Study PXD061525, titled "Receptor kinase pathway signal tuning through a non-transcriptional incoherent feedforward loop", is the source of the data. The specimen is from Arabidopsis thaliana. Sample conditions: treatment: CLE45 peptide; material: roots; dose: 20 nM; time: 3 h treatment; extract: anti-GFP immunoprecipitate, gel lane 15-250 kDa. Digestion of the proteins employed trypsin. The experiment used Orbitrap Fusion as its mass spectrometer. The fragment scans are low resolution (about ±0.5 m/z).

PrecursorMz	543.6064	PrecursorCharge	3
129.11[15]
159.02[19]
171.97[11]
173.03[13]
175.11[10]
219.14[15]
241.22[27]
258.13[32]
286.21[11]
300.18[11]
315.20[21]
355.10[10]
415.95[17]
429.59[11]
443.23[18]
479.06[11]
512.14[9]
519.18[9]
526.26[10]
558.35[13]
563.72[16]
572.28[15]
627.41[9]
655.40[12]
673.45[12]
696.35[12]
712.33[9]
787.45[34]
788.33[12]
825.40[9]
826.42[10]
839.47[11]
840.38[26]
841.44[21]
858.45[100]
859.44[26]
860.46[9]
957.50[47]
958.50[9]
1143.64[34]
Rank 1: GGGNSIWVANDDKPAK
Probability correct: 0.99
Modifications: none; Molecular formula: C70H109N21O24; Theoretical neutral mass: 1627.7954 Da; Precursor mass error: +1.2 ppm; Explained intensity: 66%; Backbone bonds with an ion: 10 of 15; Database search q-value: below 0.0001
Fragment ions: 858.45: y8+, 957.50: y9+, 1143.64: y10+, 787.45: y7+, 258.13: a4+, 859.44: y8+ isotope, 315.20: y3+, 159.02: imm W, 443.23: y4+, 572.28: y10++, 129.11: y1-H2O+, 558.35: y5+, 673.45: y6+, 788.33: y7+ isotope, 655.40: y6-H2O+ or b7-NH3+, 286.21: b4+, 429.59: y8++, 171.97: b3+, 479.06: b10++ or y9++, 355.10: b5-H2O+, 825.40: b9-NH3+, 958.50: y9+ isotope